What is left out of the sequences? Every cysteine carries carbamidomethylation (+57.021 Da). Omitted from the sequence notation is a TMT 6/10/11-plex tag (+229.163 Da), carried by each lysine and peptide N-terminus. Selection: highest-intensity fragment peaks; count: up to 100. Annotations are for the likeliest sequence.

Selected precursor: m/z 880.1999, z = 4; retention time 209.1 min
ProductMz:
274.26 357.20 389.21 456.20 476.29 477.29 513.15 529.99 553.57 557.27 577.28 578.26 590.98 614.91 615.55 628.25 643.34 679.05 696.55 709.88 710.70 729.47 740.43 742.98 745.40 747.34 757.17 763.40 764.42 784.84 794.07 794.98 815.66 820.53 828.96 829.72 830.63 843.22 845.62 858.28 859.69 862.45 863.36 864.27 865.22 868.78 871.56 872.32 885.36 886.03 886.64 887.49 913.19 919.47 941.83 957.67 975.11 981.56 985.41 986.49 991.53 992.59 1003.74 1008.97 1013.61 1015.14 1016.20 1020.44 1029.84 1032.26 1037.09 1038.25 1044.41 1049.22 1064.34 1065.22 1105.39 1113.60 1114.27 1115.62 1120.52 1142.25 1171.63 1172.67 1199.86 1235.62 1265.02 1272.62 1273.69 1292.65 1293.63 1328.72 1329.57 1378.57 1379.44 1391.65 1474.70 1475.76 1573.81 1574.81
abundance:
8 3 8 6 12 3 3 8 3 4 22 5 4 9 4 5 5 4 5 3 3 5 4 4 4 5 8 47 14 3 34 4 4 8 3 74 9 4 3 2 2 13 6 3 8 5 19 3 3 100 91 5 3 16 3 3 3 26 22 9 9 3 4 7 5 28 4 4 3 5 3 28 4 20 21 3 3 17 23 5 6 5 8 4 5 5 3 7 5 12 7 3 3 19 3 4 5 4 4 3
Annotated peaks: 886.03 [b12++], 829.72 [b11++], 763.40 [y6], 794.07 [b10++], 577.28 [y5], 1064.34 [b15++], 1378.57 [b21++], 1113.60 [b16++ or b6], 764.42 [y6 M+1], 862.45 [y7], 476.29 [y4], 1292.65 [y11], 614.91 [b7++], 991.53 [y8], 274.26 [y2], 820.53 [b11-H2O++], 389.21 [y3], 1293.63 [y11 M+1], 1120.52 [y9], 863.36 [y7 M+1], 729.47 [b9++], 1235.62 [y10], 643.34 [b4], 578.26 [y5 M+1], 1142.25 [b17++], 1391.65 [y12], 745.40 [y6-H2O], 992.59 [y8 M+1], 1328.72 [b20++], 477.29 [y4 M+1]
Candidate: ALNDLKDQTEAIPCVVGDEEVWTSDVR
Confidence: 0.99
Chemical formula: C146[13C]8H247N37[15N]2O52S | Explained intensity: 48% | Cleavages seen: 17 of 26 | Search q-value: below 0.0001 | Neutral mass: 3516.770 Da | Residues the ladder does not order: A1-D4, L5-D7, Q8-T9, P13-V15, V26-R27

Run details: In terms of species, the sample is from Rattus norvegicus. Experimental condition: strain: Han Wistar (RjHan:WI); time: 12 weeks on diet; diet: CDAA and CSAA animals mixed in one TMT plex. Cleaved with trypsin. The peptide ions were fragmented by CID; the mass spectrometer was Orbitrap Fusion Lumos. Fragment masses are of low resolution, good to about 0.5 m/z.